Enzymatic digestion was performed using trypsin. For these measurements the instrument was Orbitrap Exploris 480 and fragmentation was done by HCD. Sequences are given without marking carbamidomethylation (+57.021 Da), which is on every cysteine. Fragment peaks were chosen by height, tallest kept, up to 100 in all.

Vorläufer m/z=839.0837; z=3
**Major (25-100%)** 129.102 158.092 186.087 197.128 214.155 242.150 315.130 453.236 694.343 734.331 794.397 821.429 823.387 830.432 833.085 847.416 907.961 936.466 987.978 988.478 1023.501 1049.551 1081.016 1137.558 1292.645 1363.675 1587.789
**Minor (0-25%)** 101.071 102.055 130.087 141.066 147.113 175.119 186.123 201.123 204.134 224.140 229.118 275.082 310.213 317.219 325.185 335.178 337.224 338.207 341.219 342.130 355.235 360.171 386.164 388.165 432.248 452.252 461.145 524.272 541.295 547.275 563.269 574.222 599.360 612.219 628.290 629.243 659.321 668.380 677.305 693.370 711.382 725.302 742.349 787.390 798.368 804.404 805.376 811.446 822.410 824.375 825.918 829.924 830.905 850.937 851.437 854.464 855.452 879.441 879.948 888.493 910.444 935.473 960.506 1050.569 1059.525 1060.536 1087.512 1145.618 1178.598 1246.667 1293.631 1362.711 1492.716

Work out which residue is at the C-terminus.
Lysine, symbol K.

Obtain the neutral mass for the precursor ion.
The calculation (m/z − 1.00728) × 3 returns 2514.229 Da.

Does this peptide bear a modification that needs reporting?
No reportable modification.

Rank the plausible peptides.
QLIDACGGLPEDTGKIIGGGPMMGK 0.99

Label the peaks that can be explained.
- 147.113: y_1+
- 204.134: y_2+
- 335.178: y_3+
- 563.269: y_5+
- 677.305: y_7+
- 734.331: y_8+
- 847.416: y_9+
- 960.506: y_10+
- 1145.618: y_12+
- 1246.667: y_13+
- 1587.789: y_16+
- 794.397: y_16++
- 850.937: y_17++
- 879.441: y_18++
- 907.961: y_19++
- 987.978: y_20++
- 1023.501: y_21++
- 1081.016: y_22++
- 1137.558: y_23++
- 242.150: b_2+
- 355.235: b_3+
- 541.295: b_5+
- 129.102: y_1-H2O+
- 130.087: y_1-NH3+
- 186.123: y_2-H2O+
- 224.140: b_2-H2O+
- 337.224: b_3-H2O+
- 338.207: b_3-NH3+
- 452.252: b_4-H2O+
- 453.236: b_4-NH3+
- 524.272: b_5-NH3+
- 910.444: b_9-H2O+
- 825.918: b_16-H2O++
- 101.071: a_1+
- 214.155: a_2+
- 833.085: precursor-H2O+++
- 201.123: int(ID-CO)
- 229.118: int(ID)
- 275.082: int(CGG)
- 325.185: int(GGLP)
- 341.219: int(IIGG)
- 342.130: int(PED)
- 388.165: int(CGGL)
- 628.290: int(PEDTGK)
- 102.055: imm E
- 851.437: y_17++ isotope
- 879.948: y_18++ isotope
- 988.478: y_20++ isotope